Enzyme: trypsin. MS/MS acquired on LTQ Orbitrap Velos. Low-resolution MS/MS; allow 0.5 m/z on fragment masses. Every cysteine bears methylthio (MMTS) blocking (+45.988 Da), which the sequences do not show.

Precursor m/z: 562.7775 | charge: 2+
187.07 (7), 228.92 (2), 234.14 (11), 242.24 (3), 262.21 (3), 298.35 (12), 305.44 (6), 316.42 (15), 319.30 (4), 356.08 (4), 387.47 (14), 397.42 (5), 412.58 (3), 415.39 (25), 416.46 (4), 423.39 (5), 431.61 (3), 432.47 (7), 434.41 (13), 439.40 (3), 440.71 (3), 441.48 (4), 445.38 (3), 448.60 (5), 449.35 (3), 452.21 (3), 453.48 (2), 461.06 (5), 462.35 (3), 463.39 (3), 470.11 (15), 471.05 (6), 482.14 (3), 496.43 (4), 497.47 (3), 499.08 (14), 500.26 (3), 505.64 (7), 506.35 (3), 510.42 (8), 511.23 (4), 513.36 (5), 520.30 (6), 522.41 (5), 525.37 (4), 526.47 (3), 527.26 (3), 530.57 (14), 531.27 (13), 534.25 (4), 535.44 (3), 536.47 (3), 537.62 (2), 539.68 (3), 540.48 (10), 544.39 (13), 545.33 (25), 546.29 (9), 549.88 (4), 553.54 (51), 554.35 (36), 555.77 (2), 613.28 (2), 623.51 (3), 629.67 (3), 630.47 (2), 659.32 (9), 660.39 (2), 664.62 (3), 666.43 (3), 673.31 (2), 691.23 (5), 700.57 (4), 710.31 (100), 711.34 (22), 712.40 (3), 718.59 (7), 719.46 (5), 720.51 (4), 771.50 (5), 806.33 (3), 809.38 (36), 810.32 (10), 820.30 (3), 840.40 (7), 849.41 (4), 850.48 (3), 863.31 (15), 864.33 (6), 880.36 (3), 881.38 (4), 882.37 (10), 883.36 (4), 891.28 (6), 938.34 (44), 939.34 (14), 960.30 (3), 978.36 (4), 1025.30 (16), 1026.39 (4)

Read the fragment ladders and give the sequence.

Precursor m/z 562.7775 at 2+ works out to 1123.540 Da neutral mass.

The y-ion series, read from the C-terminus, with a start of 19.018 (water plus a proton):
y2 234.14: +215.12 = tentatively K/Q + S, or N + T, order unknown
y4 434.41: +200.27 = tentatively A + E, or L/I + S, or T + V, order unknown
y6 710.31: +275.90 = tentatively E + F, or E + M(+15.99), or L/I + Y, order unknown
y7 809.38: +99.07 = V
y8 938.34: +128.96 = E
y9 1025.30: +86.96 = S
From the last y ion up to MH+: 99.25 = V

b ions, from the N-terminus, starting at a proton (1.007):
b? 187.07: +186.06 = tentatively W, or A + D, or E + G, or S + V, order unknown
b? 415.39: +228.32 = tentatively D + L/I, or E + V, or M + P, or N + N, order unknown
b? 691.23: +275.84 = tentatively E + F, or E + M(+15.99), or L/I + Y, order unknown
b? 820.30: +129.07 = E
b? 891.28: +70.98 = A
b? 978.36: +87.08 = S
MH+ less water exceeds the last b ion by 128.18, corresponding to K/Q

These steps get as far as VSEV{275.84}EAS(K/Q), leaving the gaps open.

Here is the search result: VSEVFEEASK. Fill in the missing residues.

275.84: FE, 276.111 by calculation
Total: 1123.540 Da calculated, 1123.540 Da from the precursor.

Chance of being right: 99%
Marked peaks: 234.14: y2, 434.41: y4, 710.31: y6, 809.38: y7, 938.34: y8, 470.11: y8(2+), 1025.30: y9, 187.07: b2, 415.39: b4, 691.23: b6, 820.30: b7, 891.28: b8, 978.36: b9, 544.39: b5-H2O, 673.31: b6-H2O, 553.54: prec-H2O(2+), 416.46: b4 isotope, 711.34: y6 isotope, 810.32: y7 isotope, 939.34: y8 isotope, 1026.39: y9 isotope